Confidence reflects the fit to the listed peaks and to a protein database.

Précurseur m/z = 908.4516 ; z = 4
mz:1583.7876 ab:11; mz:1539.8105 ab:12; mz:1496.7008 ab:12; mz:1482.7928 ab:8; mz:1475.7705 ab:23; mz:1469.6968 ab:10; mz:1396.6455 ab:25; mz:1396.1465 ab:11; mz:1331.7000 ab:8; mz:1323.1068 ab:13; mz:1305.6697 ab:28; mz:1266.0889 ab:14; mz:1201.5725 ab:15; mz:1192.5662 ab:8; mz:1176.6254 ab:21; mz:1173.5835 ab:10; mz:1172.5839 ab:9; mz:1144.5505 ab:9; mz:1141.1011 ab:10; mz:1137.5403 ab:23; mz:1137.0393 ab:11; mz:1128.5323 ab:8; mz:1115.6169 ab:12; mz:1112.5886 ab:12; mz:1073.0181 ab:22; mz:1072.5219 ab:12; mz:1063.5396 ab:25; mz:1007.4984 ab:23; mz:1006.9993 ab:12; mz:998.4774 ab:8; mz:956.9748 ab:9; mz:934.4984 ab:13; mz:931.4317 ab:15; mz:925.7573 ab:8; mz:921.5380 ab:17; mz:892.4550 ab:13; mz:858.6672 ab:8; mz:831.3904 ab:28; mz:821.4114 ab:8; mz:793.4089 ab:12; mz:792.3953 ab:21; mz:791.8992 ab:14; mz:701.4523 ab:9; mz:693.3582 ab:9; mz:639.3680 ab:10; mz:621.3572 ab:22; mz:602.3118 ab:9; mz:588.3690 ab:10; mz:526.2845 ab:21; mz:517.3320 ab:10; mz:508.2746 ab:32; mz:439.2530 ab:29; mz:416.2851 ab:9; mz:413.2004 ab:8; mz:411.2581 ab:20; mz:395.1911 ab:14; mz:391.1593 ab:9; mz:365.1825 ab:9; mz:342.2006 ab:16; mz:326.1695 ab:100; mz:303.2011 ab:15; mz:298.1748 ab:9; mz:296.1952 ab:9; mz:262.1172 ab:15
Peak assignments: 262.1172 (internal FN) | 298.1748 (b3) | 303.2011 (y3) | 326.1695 (internal PDL) | 342.2006 (internal DLL) | 391.1593 (internal FNE) | 395.1911 (b4-18) | 413.2004 (b4) | 416.2851 (y4) | 439.2530 (internal PDLL) | 508.2746 (b5-18) | 517.3320 (y5) | 526.2845 (b5) | 588.3690 (y6) | 621.3572 (b6-18) | 639.3680 (b6) | 701.4523 (y7) | 792.3953 (y15(2+)) | 892.4550 (y17(2+)) | 921.5380 (y9) | 931.4317 (y25(3+)) | 956.9748 (y18(2+)) | 998.4774 (y19-18(2+)) | 1007.4984 (y19(2+)) | 1073.0181 (y20(2+)) | 1115.6169 (y11) | 1128.5323 (y21-18(2+)) | 1137.5403 (y21(2+)) | 1192.5662 (b21-17(2+)) | 1201.5725 (y22(2+)) | 1266.0889 (y23(2+)) | 1323.1068 (y24(2+)) | 1331.7000 (y13) | 1396.6455 (y25(2+)) | 1469.6968 (b13-17) | 1496.7008 (y27(2+)) | 1583.7876 (y15)
Top hit: TVPDLLSIFNEQEMTETVHDTN[+0.9840]GHGYLATLVGK
How sure: 95%
Other contenders: none
Modifications: deamidation on N22 | Theoretical neutral mass: 3629.7559 Da | Precursor error: +5.9 ppm | Share of listed intensity explained: 63% | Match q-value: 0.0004 | Order not fixed by the main ion series: T1-P3, S7-I8, T17-V18, H19-D20, T21-N22, G23-H24, G25-Y26, V31-K33

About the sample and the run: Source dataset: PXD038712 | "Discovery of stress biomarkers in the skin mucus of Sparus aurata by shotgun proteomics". Origin (species): Sparus aurata. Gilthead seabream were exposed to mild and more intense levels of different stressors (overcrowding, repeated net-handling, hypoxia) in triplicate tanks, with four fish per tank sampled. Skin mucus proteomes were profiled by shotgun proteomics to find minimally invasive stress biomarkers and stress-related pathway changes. Conditions of this sample: material: skin mucus; treatment: repeated net-handling. Enzyme used for proteolysis: trypsin. Recorded on Q Exactive.